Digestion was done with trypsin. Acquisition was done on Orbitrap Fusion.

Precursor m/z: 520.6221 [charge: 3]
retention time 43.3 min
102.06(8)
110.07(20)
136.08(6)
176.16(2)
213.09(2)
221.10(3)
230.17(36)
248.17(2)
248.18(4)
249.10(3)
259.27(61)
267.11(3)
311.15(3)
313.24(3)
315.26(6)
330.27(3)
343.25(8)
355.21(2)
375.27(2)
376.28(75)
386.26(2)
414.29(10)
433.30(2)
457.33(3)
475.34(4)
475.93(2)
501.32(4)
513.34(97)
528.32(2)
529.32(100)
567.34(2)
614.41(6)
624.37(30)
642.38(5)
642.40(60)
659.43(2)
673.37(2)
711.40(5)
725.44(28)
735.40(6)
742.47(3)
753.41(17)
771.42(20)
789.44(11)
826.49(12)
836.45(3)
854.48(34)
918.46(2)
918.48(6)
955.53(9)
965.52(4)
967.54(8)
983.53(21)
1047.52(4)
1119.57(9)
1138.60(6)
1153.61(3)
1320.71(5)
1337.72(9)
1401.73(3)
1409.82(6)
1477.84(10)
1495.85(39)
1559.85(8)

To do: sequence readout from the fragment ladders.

Precursor m/z = 520.6221, charge = 3+, neutral mass = 1558.844 Da.

y series, reading in from the C-terminus, initial value water plus a proton (19.018):
y1 376.28: +357.26 = K(+229.16)
y2 513.34: +137.06 = H
y3 642.38: +129.04 = E
y4 771.42: +129.04 = E
y5 918.46: +147.04 = M(+15.99)
Beyond the last y ion, up to the whole peptide (MH+): 641.39 = residues not identified by this step

b ladder from the N-terminus, baseline proton = 1.007:
b1 343.25: +342.24 = L/I with the terminal +229.16
b2 414.29: +71.04 = A
b3 529.32: +115.03 = D
b4 642.40: +113.08 = L/I
b5 789.44: +147.04 = M(+15.99)
b6 918.48: +129.04 = E
b7 1047.52: +129.04 = E
From the final b ion to the whole peptide (MH+ minus water): 494.32 = possibly H + K(+229.16)

The matched peptide reads [TMT6plex]-LADLM[Oxidation]EEHK[TMT6plex] and has a calculated mass of 1558.843 Da. The masses do not tell L from I, so that choice is not read from the ladders.

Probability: 99%
Ions assigned: y1 at 376.28, y2 at 513.34, y3 at 642.38, y4 at 771.42, y5 at 918.46, b1 at 343.25, b2 at 414.29, b3 at 529.32, b4 at 642.40, b5 at 789.44, b6 at 918.48, b7 at 1047.52, y3-H2O at 624.37, y4-H2O at 753.41, y6-CH4SO at 967.54, y8-CH4SO at 1153.61, b5-CH4SO at 725.44, b6-CH4SO at 854.48, b7-CH4SO at 983.53, a1 at 315.26, a3 at 501.32, a4 at 614.41, precursor at 1559.85, internal EH-H2O at 249.10, internal EH at 267.11, imm. E at 102.06, imm. H at 110.07, whole tag at 230.17